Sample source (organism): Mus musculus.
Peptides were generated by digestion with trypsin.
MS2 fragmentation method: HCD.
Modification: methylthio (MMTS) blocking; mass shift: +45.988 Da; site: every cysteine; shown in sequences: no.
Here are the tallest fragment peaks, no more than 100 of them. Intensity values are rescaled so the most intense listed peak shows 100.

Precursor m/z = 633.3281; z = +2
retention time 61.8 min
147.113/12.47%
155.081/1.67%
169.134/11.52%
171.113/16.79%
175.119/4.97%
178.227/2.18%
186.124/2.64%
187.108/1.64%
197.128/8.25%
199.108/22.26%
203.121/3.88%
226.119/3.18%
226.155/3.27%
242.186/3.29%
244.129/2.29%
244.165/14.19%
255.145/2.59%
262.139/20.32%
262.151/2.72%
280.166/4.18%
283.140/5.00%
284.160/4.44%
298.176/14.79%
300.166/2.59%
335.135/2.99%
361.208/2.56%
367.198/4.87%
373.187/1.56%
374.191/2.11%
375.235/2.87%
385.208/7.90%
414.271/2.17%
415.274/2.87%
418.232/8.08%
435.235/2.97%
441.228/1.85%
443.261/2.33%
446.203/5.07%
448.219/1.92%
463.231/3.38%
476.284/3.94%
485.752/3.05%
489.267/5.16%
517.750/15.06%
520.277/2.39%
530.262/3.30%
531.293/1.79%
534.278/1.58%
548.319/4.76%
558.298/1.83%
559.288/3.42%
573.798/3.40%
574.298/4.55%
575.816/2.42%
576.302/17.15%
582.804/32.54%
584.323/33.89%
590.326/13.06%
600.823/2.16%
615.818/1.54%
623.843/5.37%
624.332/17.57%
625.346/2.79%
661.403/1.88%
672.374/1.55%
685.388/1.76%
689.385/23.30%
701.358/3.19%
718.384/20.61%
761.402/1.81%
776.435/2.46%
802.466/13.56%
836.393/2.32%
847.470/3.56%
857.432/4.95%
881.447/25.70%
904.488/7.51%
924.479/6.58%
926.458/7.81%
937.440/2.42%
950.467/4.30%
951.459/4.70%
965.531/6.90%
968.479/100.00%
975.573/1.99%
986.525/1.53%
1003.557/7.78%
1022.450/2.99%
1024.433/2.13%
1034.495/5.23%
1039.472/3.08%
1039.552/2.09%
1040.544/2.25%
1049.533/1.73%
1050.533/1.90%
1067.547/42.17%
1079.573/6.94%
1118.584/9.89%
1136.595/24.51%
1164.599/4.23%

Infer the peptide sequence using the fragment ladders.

Neutral mass 1264.642 Da (precursor m/z 633.3281, 2+).

y-ion ladder, read starting at the C-terminus, from H2O plus a proton (19.018):
y1 175.119: +156.101 = R
y2 262.151: +87.032 = S
y3 375.235: +113.084 = L/I
y4 476.284: +101.049 = T
y5 590.326: +114.042 = N
y6 718.384: +128.058 = Q
y7 881.447: +163.063 = Y
y8 968.479: +87.032 = S
y9 1067.547: +99.068 = V
y10 1164.599: +97.052 = P
Gap from the last y ion to MH+: 101.05 = T

b series read N-terminus first; origin at a proton (1.007):
b2 199.108: +198.101 = a gap consistent with P + T
b3 298.176: +99.068 = V
b4 385.208: +87.032 = S

Answer: the peptide is TPVSYQNTISR, with calculated mass 1264.641 Da. The ladders do not distinguish L from I.

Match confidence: very high
Fragment matches: 169.134 [int(PV-CO)]; 171.113 [a2]; 175.119 [y1]; 187.108 [int(VS)]; 197.128 [int(PV)]; 199.108 [b2]; 262.151 [y2]; 280.166 [b3-H2O]; 284.160 [int(PVS)]; 298.176 [b3]; 367.198 [b4-H2O]; 375.235 [y3]; 385.208 [b4]; 441.228 [y7²⁺]; 476.284 [y4]; 530.262 [b5-H2O]; 534.278 [y9²⁺]; 573.798 [y10-H2O²⁺]; 574.298 [y10-H2O²⁺ isotope]; 582.804 [y10²⁺]; 590.326 [y5]; 701.358 [y6-NH3]; 718.384 [y6]; 881.447 [y7]; 950.467 [y8-H2O]; 951.459 [y8-NH3]; 968.479 [y8]; 1049.533 [y9-H2O]; 1050.533 [y9-H2O isotope]; 1067.547 [y9]; 1164.599 [y10]
Probable co-eluting peptide: KGNYILSAGVDK [z=2] - 147.113 [y1]; 186.124 [b2]; 262.139 [y2]; 300.166 [b3]; 361.208 [y3]; 418.232 [y4]; 463.231 [b4]; 489.267 [y5]; 576.302 [y6]; 689.385 [y7]; 776.435 [b7]; 802.466 [y8]; 847.470 [b8]; 904.488 [b9]; 965.531 [y9]; 1003.557 [b10]; 1079.573 [y10]; 1118.584 [b11]; 1136.595 [y11]